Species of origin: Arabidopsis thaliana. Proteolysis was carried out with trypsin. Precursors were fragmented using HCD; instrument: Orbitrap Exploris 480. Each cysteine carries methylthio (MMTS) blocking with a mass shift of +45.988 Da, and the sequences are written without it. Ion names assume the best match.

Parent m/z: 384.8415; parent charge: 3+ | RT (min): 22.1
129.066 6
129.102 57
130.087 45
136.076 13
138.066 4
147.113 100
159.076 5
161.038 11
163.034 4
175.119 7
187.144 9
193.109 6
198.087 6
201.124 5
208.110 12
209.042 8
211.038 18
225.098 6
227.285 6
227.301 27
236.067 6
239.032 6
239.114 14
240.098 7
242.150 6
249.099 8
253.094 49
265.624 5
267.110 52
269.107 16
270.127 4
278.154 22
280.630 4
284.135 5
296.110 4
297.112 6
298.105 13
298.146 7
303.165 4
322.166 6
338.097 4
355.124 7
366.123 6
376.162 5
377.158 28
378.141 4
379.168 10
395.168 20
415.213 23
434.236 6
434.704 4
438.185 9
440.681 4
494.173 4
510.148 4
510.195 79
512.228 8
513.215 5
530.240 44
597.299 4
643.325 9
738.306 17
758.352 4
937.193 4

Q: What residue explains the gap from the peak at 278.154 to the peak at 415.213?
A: The difference is 137.059, which corresponds to histidine (H), residue mass 137.059.

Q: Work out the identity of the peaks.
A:
- 147.11: y(1)
- 278.15: y(2)
- 415.21: y(3)
- 208.11: y(3)^2
- 530.24: y(4)
- 265.62: y(4)^2
- 643.33: y(5)
- 322.17: y(5)^2
- 758.35: y(6)
- 267.11: b(2)
- 395.17: b(3)
- 198.09: b(3)^2
- 510.20: b(4)
- 738.31: b(6)
- 438.19: b(7)^2
- 129.10: y(1)-18
- 130.09: y(1)-17
- 512.23: y(4)-18
- 513.22: y(4)-17
- 434.70: y(7)-18^2
- 249.10: b(2)-18
- 377.16: b(3)-18
- 378.14: b(3)-17
- 239.11: a(2)
- 379.17: prec-17^3
- 225.10: internal DH-28
- 253.09: internal DH
- 269.11: internal HM

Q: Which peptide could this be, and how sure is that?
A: HEQDIDHMK
Confidence: 99%

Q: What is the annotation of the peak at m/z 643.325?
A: The annotation at m/z 643.325 is y(5), which stands for the last 5 residues (IDHMK), charge 1+.

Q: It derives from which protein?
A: Methylcrotonoyl-CoA carboxylase subunit alpha, mitochondrial (MCCA, Q42523), residues 173 to 181; number of other genes with the same peptide: 2.

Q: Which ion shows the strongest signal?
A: m/z 147.113: y(1), the last residue (K), charge 1+.

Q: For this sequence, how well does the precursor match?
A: From the calculated m/z, 384.8416, an error of -0.2 ppm follows.